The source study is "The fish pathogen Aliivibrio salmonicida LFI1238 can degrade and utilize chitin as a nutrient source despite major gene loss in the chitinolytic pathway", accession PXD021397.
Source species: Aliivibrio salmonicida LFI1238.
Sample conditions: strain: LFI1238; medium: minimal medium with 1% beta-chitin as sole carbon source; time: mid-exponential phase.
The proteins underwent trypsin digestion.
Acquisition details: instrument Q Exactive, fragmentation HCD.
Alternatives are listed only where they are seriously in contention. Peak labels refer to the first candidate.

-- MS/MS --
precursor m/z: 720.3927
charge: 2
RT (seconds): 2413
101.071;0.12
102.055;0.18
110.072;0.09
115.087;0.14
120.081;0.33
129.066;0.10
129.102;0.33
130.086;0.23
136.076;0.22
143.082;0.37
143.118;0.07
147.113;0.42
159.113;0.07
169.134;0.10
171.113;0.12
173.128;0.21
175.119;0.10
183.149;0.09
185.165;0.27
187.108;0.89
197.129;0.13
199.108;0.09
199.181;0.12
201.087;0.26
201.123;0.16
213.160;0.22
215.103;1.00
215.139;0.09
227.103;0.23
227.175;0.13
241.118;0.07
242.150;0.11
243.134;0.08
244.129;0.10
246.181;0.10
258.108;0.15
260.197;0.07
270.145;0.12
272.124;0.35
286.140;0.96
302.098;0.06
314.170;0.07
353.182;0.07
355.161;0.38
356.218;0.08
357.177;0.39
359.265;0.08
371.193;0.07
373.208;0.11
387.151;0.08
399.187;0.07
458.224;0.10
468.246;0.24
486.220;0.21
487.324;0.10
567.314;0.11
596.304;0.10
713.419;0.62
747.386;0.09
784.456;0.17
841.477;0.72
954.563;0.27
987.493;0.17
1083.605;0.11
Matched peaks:
| m/z | ion |
|---|---|
| 101.07 | Imm-Q |
| 102.06 | Imm-E |
| 115.09 | int. AA-28 |
| 129.07 | int. GA |
| 129.10 | y1-18 |
| 130.09 | y1-17 |
| 143.08 | int. AA |
| 143.12 | int. VA-28 |
| 147.11 | y1 |
| 171.11 | int. VA |
| 185.17 | int. LV-28 |
| 187.11 | a2 |
| 199.11 | int. PE-28 |
| 201.09 | int. AE |
| 213.16 | int. LV |
| 215.10 | b2 |
| 215.14 | int. EL-28 |
| 227.10 | int. PE |
| 242.15 | int. QL |
| 243.13 | int. EL |
| 246.18 | y2 |
| 258.11 | int. EQ |
| 272.12 | int. AAE |
| 286.14 | b3 |
| 314.17 | int. AEL |
| 353.18 | int. EQL-18 |
| 355.16 | int. PEQ |
| 357.18 | b4 |
| 359.27 | y3 |
| 371.19 | int. EQL |
| 458.22 | a5 |
| 468.25 | int. PEQL |
| 486.22 | b5 |
| 487.32 | y4 |
| 567.31 | int. PEQLV |
| 713.42 | y6 |
| 784.46 | y7 |
| 841.48 | y8 |
| 954.56 | y9 |
| 1083.61 | y10 |
Candidate: DVAAELGAPEQLVK (almost certain, 99%)
Molecular formula: C63H106N16O22
Precursor error: +2.8 ppm
Share of listed intensity explained: 79%
Protein: NH(3)-dependent NAD(+) synthetase (nadE, B6ERM8)
Protein positions: 200-213
Species: Aliivibrio salmonicida
Measured neutral mass: 1438.771 Da
Order not shown by the fragments: D1-V2, P9-E10